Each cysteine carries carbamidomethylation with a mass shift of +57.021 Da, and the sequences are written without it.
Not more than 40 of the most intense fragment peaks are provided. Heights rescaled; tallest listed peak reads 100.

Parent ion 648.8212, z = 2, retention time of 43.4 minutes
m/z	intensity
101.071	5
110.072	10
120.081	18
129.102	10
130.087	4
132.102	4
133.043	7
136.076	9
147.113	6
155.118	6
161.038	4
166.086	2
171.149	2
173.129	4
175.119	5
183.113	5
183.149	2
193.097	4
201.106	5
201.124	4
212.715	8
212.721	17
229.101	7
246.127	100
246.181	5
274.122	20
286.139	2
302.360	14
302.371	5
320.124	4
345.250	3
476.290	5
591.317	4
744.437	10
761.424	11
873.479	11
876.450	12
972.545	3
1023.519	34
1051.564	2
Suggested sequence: CIFDGIDMVVK (prob. 99%)
PTMs: only the fixed ones
Calculated monoisotopic mass: 1295.6254 Da
Matched intensity: 62%
Bonds covered: 8 of 10
Residues whose order the peaks leave open: C1-I2, G5-I6
Identified fragments:
147.113	y1
246.181	y2
345.250	y3
476.290	y4
591.317	y5
761.424	y7
876.450	y8
1023.519	y9
274.122	b2
129.102	y1-H2O
130.087	y1-NH3
133.043	a1
246.127	a2
286.139	internal DGI
320.124	internal FDG
120.081	imm. F

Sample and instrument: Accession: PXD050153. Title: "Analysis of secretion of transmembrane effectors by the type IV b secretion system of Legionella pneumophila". The biological material was derived from Legionella pneumophila. The study asks how transmembrane-domain effectors of Legionella pneumophila are secreted by the type IVb (Dot/Icm) secretion system. Bacterial crude membranes were separated on a sucrose density gradient into 12 fractions, and fractions were analysed by in-gel digestion and LC-MS/MS to profile effector localisation. Some inner membrane samples were urea-extracted before analysis. Proteolysis: trypsin. Fragmentation by HCD; spectra measured on Q Exactive.